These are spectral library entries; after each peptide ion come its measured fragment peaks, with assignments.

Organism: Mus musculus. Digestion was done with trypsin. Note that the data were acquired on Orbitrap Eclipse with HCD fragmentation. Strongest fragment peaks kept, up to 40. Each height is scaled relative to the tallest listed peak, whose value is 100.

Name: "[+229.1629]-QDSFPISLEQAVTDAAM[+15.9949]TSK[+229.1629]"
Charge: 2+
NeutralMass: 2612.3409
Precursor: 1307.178
mz_values: [473.255,230.170,560.287,679.361,707.356,463.308,358.229,376.276,789.466,647.392,564.355,330.234,532.293,1005.535,804.409,917.492,718.429,1004.524,298.176,183.149,689.345,542.277,280.165,986.514,889.497,572.324,401.271,904.493,1247.653,188.159,661.351,1246.651,211.144,186.153,173.149,181.577,1375.712,1104.609,258.108,201.123]
intensity_values: [100,92,69,55,54,42,29,28,23,21,21,20,20,18,17,16,13,12,12,11,11,10,10,9,9,8,8,8,8,7,7,7,7,6,6,6,6,5,5,5]
ann: ["b2","intact tag","b3","a4","b4","y2","b1","y1","y6-CH4SO","y4-CH4SO","y3","a1","a3","y8-CH4SO","b5","b6","y5-CH4SO","b7","internal PIS","internal PI-CO","b4-H2O","b3-H2O","internal PIS-H2O","b7-H2O","a6",null,null,"y7-CH4SO","b9 M+1",null,null,"b9","internal PI",null,null,null,null,"y9-CH4SO","internal EQ","internal IS"]
Confidence: very strong, 99%

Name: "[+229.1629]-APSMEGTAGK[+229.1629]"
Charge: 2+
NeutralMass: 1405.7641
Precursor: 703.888
mz_values: [230.170,273.212,301.207,433.297,188.159,376.276,662.404,1106.570,504.334,186.153,473.256,185.092,173.149,473.328,110.071,485.292,176.159,167.081,791.446,588.338,136.076,358.229,445.175,157.097,457.297,745.375,1009.518,298.122,181.577,330.234,605.382,922.487,316.132,248.180,616.333,717.380,247.197,175.156,1252.653,229.186]
intensity_values: [100,26,20,10,9,9,8,8,7,7,7,5,5,5,5,5,5,4,4,3,3,3,3,3,3,3,3,3,3,2,2,2,2,2,2,2,2,2,2,2]
ann: ["intact tag","a1","b1","y2",null,"y1","y5","y9","y3",null,null,null,null,null,null,"b3",null,null,"y6","a4",null,null,"internal PSME",null,"a3","b5","y8","internal PSM-H2O",null,null,"y4","y7","internal PSM",null,"b4","a5",null,null,null,null]
Confidence: very strong, 99%

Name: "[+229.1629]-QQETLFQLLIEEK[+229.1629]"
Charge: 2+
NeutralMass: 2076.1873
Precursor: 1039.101
mz_values: [230.170,376.276,569.422,181.573,456.338,343.254,829.462,358.229,120.081,110.071,716.377,615.330,315.259,175.119,497.235,1104.589,723.497,330.234,606.308,486.287,188.159,505.318,176.159,799.403,977.531,248.181,634.361,345.197,976.532,136.076,186.153,531.297,860.529,173.149,229.167,587.334,213.087,1217.667,211.144,227.102]
intensity_values: [100,36,25,24,24,20,14,14,13,12,12,10,10,10,9,9,9,9,8,8,8,8,8,7,7,7,7,6,6,6,6,6,5,5,5,5,5,4,4,4]
ann: ["intact tag","y1",null,null,null,null,"b5","b1","imm F",null,"b4","b3",null,null,null,"b7",null,"a1",null,"b2",null,"y2",null,null,"b6 M+1",null,"y3",null,"b6",null,null,null,"y5",null,null,"a3",null,"b8",null,null]
Confidence: very strong, 99%

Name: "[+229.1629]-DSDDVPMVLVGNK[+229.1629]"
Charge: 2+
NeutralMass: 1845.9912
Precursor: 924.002
mz_values: [230.170,662.283,489.250,547.341,376.276,136.076,761.351,547.256,175.119,110.071,345.197,328.169,229.100,703.382,120.081,989.444,1051.524,1359.703,273.212,248.181,602.334,646.408,181.575,590.298,188.159,1087.656,301.207,186.153,1089.515,545.313,685.371,317.202,1690.818,759.493,173.149,176.160,321.155,417.266,289.207,441.253]
intensity_values: [100,86,37,23,21,21,21,19,16,16,15,14,14,14,12,11,11,11,11,10,9,9,9,9,8,8,7,7,7,7,6,6,6,6,6,6,6,6,6,5]
ann: ["intact tag","b4",null,"y3","y1",null,"b5","b3",null,null,"b1","internal VPM",null,null,null,"b7",null,null,null,null,null,"y4",null,null,null,null,null,null,null,null,null,"a1",null,"y5",null,null,null,null,null,"internal PMVL"]
Confidence: very strong, 99%